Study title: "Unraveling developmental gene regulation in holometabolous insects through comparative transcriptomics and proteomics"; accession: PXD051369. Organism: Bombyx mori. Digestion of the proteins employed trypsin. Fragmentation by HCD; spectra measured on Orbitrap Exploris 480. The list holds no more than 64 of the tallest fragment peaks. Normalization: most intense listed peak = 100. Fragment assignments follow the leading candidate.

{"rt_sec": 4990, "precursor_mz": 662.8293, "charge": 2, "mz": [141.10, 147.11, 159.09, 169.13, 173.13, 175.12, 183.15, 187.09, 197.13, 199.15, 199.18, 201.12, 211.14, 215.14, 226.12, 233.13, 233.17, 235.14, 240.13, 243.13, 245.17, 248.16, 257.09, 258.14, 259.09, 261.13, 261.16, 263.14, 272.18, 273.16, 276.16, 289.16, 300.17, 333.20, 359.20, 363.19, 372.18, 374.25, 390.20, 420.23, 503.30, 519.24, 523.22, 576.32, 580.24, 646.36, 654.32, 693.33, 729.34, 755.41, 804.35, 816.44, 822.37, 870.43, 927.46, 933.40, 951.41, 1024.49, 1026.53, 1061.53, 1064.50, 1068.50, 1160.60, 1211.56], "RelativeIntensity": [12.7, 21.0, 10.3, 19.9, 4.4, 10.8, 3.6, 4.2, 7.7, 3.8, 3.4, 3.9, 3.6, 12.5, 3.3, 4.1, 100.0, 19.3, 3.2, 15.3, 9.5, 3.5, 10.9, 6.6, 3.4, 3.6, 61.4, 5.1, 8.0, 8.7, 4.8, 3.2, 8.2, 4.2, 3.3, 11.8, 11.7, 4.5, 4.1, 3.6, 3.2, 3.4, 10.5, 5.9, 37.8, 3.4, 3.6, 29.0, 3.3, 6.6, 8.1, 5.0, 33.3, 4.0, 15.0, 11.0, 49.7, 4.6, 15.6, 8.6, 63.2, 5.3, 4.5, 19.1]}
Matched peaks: 147.11 y(1)+; 363.19 y(3)+; 523.22 y(4)+; 580.24 y(5)+; 693.33 y(6)+; 822.37 y(7)+; 951.41 y(8)+; 1064.50 y(9)+; 1211.56 y(10)+; 261.16 b(2)+; 374.25 b(3)+; 258.14 y(2)-H2O+; 804.35 y(7)-H2O+; 933.40 y(8)-H2O+; 233.17 a(2)+; 215.14 int(LE-CO); 243.13 int(LE); 259.09 int(EE); 372.18 int(LEE); 390.20 int(FLE)
ID: IFLEELGC[Carbamidomethyl]SEK
Match confidence: 0.99
Chemical formula: C58H93N13O20S; Share of listed intensity explained: 64%; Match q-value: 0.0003; Protein match: phosphoglucomutase (alpha-D-glucose-1,6-bisphosphate-dependent) (A0A8R2ANZ7); Residues: 235-245; Taxon: Bombyx mori; Observed mass: 1323.644 Da; Order taken from the database: S9-E10